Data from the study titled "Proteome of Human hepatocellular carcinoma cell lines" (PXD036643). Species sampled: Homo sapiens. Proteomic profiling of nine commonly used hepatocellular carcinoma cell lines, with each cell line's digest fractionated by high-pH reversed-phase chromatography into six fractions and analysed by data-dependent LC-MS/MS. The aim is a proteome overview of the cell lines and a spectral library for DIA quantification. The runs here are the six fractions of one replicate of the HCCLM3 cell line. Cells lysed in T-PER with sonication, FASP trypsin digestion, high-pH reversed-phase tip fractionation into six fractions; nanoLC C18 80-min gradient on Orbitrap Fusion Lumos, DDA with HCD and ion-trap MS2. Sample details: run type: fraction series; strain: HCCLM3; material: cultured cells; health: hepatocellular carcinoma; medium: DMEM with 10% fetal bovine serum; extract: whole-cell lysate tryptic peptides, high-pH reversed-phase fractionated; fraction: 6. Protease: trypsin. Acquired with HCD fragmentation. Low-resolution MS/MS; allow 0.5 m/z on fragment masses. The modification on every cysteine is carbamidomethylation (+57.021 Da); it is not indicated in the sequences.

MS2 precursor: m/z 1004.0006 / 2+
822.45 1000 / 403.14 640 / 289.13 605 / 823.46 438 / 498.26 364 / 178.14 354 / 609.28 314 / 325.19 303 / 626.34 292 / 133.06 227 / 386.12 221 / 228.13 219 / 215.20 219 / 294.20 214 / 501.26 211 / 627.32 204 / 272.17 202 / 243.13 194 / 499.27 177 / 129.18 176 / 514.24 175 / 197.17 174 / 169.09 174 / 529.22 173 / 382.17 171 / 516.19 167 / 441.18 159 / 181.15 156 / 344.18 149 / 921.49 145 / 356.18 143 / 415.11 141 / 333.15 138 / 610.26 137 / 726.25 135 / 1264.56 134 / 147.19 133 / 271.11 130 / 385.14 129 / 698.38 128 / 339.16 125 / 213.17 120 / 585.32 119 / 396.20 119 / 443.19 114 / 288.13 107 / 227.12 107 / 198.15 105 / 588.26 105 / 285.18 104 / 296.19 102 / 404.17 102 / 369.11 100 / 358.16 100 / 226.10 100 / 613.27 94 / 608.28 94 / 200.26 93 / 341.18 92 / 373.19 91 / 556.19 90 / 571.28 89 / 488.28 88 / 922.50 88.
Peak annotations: 822.45 (y7); 403.14 (b3); 289.13 (b2); 823.46 (y7 isotope); 498.26 (y4); 609.28 (y5-NH3); 626.34 (y5); 133.06 (a1); 386.12 (b3-NH3); 294.20 (y2); 272.17 (b2-NH3); 129.18 (y1-H2O); 516.19 (b4); 441.18 (y3); 921.49 (y8); 610.26 (y5-NH3 isotope); 726.25 (b7-NH3); 1264.56 (b12-H2O or y11); 147.19 (y1); 271.11 (b2-H2O); 385.14 (b3-H2O); 404.17 (b3 isotope); 608.28 (y5-H2O); 556.19 (b5-NH3); 488.28 (a4); 922.50 (y8 isotope)
Match: CQNLGAVLDDVPVQGFFK (99%)
PTMs: only the fixed ones
Formula: C90H139N23O27S
Calculated mass: 2005.9931 Da
Cleavages seen: 10 of 17
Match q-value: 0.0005
Source protein: Protein RRP5 homolog (PDCD11, Q14690)
Taxon: Homo sapiens
Precursor neutral mass: 2005.987 Da
Specificity: one end was not made by the enzyme